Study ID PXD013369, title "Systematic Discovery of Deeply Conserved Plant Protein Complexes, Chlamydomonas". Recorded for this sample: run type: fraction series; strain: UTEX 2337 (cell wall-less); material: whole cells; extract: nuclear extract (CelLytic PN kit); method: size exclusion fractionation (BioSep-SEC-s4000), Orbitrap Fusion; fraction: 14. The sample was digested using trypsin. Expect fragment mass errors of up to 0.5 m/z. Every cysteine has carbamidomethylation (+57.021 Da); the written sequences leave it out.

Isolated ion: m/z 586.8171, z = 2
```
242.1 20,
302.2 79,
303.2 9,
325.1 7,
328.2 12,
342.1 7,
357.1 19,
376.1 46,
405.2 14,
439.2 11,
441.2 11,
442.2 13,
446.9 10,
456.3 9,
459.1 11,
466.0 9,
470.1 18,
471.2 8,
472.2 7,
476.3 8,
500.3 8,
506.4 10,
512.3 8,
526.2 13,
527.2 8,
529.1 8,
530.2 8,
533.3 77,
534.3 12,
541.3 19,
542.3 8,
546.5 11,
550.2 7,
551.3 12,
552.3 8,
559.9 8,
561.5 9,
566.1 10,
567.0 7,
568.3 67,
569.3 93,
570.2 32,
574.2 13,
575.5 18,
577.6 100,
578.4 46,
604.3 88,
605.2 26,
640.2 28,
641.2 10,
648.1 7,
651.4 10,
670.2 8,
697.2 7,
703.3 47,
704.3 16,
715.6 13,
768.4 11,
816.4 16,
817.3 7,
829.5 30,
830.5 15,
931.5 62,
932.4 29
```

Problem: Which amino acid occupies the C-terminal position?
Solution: Arginine, symbol R.

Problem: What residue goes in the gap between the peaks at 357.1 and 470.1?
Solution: Taking the difference yields 113.0, in agreement with leucine or isoleucine (L/I), residue mass 113.1.

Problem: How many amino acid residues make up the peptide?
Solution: 11 amino acid residues.

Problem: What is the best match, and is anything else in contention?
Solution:
* LQDLVAGATER (high)

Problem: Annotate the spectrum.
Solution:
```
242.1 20 b2+,
302.2 79 none,
303.2 9 none,
325.1 7 none,
328.2 12 none,
342.1 7 none,
357.1 19 b3+,
376.1 46 none,
405.2 14 y3+,
439.2 11 none,
441.2 11 none,
442.2 13 a4+,
446.9 10 none,
456.3 9 none,
459.1 11 none,
466.0 9 none,
470.1 18 b4+,
471.2 8 none,
472.2 7 none,
476.3 8 y4+,
500.3 8 none,
506.4 10 none,
512.3 8 none,
526.2 13 none,
527.2 8 none,
529.1 8 none,
530.2 8 none,
533.3 77 y5+,
534.3 12 y5+ iso1,
541.3 19 a5+,
542.3 8 none,
546.5 11 none,
550.2 7 none,
551.3 12 b5-H2O+,
552.3 8 none,
559.9 8 none,
561.5 9 none,
566.1 10 none,
567.0 7 none,
568.3 67 none,
569.3 93 b5+,
570.2 32 b5+ iso1,
574.2 13 none,
575.5 18 none,
577.6 100 precursor-H2O++,
578.4 46 none,
604.3 88 y6+,
605.2 26 y6+ iso1,
640.2 28 b6+,
641.2 10 b6+ iso1,
648.1 7 none,
651.4 10 none,
670.2 8 none,
697.2 7 b7+,
703.3 47 y7+,
704.3 16 y7+ iso1,
715.6 13 none,
768.4 11 b8+,
816.4 16 y8+,
817.3 7 y8+ iso1,
829.5 30 none,
830.5 15 none,
931.5 62 y9+,
932.4 29 y9+ iso1
```